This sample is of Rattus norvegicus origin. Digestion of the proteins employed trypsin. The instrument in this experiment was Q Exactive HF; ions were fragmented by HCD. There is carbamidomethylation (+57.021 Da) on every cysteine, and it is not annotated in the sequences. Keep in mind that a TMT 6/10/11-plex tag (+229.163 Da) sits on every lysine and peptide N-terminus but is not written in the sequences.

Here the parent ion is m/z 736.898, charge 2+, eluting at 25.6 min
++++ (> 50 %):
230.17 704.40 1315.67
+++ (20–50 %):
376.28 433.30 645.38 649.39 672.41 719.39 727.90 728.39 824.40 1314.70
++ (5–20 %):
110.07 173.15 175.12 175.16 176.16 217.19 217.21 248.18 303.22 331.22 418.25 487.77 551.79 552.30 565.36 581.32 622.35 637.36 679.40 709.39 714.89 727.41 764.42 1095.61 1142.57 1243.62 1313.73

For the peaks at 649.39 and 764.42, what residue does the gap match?
Taking the difference yields 115.03, in agreement with aspartate (D), residue mass 115.03.

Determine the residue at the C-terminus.
The residue is lysine (K).

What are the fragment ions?
376.28  y1
649.39  y3
764.42  y4
1142.57  y7
331.22  b1
418.25  b2
581.32  b3
709.39  b4
824.40  b5
303.22  a1
727.90  precursor-H2O++
728.39  precursor-NH3++
230.17  whole tag

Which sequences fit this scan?
  TSYQDCIK - 0.99

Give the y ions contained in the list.
y1, y3, y4 and y7.

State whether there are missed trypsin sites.
No missed sites.

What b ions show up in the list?
b1, b2, b3, b4 and b5.